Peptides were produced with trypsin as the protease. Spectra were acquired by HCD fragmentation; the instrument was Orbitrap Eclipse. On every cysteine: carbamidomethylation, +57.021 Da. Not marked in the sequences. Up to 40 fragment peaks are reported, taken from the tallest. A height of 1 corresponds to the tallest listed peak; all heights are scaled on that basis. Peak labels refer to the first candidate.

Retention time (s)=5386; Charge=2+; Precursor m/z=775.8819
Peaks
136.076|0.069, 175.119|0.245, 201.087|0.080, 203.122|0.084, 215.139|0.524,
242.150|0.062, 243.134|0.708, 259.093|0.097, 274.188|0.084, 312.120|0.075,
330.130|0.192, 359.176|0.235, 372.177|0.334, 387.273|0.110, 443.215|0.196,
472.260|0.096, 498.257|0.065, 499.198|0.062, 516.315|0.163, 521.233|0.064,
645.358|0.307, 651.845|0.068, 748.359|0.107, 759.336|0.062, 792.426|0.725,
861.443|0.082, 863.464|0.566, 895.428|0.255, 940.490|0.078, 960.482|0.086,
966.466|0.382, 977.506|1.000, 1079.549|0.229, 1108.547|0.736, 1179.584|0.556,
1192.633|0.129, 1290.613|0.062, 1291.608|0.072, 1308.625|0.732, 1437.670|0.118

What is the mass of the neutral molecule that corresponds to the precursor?
First m/z − 1.00728, then × 2: 1549.749 Da.

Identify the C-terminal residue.
R (arginine).

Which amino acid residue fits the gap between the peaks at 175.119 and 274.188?
Observed 99.069, residue mass 99.068, matched to valine (V).

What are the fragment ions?
977.51 → y8
1108.55 → y9
1308.63 → y11
792.43 → y6
243.13 → b2
863.46 → y7
1179.58 → y10
215.14 → a2
372.18 → b3
645.36 → y5
175.12 → y1
443.22 → b4
330.13 → int. EEA
516.32 → y4
1437.67 → y12
387.27 → y3
259.09 → int. EE
960.48 → y8-NH3
274.19 → y2
201.09 → int. EA
312.12 → int. EEA-H2O
1291.61 → y11-NH3
1290.61 → y11-H2O
759.34 → b7

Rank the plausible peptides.
IEEAMNAFEELVR
Estimated confidence: very strong

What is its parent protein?
Aspartyl/asparaginyl beta-hydroxylase (Asph, A0A8C2MVD9), residues 342 to 354 (shared; other genes: 1).

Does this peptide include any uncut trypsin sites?
No, none.